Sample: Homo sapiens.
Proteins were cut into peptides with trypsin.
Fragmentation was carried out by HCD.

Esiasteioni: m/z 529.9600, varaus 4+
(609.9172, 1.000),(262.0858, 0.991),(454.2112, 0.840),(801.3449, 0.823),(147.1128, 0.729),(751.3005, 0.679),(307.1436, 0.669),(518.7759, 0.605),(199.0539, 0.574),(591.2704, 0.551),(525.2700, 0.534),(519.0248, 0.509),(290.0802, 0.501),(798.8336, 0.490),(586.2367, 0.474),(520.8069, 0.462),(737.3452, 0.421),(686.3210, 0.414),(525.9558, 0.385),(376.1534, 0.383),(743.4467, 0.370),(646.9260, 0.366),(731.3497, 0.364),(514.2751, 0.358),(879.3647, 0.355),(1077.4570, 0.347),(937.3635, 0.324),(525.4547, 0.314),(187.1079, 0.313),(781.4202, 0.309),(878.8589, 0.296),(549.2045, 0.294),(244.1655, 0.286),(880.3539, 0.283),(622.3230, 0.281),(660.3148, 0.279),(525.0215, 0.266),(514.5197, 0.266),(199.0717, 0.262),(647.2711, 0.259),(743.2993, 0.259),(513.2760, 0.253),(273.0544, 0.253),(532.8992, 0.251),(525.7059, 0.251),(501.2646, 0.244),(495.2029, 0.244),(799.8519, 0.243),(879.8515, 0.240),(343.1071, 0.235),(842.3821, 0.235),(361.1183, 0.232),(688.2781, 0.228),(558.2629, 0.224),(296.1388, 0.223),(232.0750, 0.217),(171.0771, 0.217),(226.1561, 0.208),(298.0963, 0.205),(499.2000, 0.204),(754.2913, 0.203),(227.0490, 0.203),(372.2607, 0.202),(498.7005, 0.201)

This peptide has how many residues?
16 residues.

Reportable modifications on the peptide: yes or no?
Yes. Mods: carbamidomethylation on C1, carbamidomethylation on C4, carbamidomethylation on C9, carbamidomethylation on C12 and carbamidomethylation on C15.

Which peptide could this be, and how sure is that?
C[Carbamidomethyl]EAC[Carbamidomethyl]LRTEC[Carbamidomethyl]GEC[Carbamidomethyl]HFC[Carbamidomethyl]K
Probability correct: 99%

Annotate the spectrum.
ion	m/z
y1	147.1128
internal AC[Carbamidomethyl]	232.0750
a2	262.0858
b2	290.0802
y4²⁺	296.1388
internal C[Carbamidomethyl]H	298.0963
y2	307.1436
b3-H2O	343.1071
b3	361.1183
y5²⁺	376.1534
y3	454.2112
y11³⁺	495.2029
prec-H2O⁴⁺	525.4547
prec-NH3⁴⁺	525.7059
prec-NH3⁴⁺ isotope	525.9558
y12³⁺	532.8992
y8²⁺	549.2045
y13³⁺	586.2367
y4	591.2704
y14³⁺	609.9172
y5	751.3005
y12²⁺	798.8336
y13²⁺	878.8589
y13²⁺ isotope	879.3647
y7	937.3635

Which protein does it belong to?
Lysine-specific demethylase 2B (KDM2B, Q8NHM5), residues 616 to 631.

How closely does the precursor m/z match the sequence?
The calculated m/z comes out at 529.9586, for an error of +2.6 ppm.

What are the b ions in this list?
b2 and b3.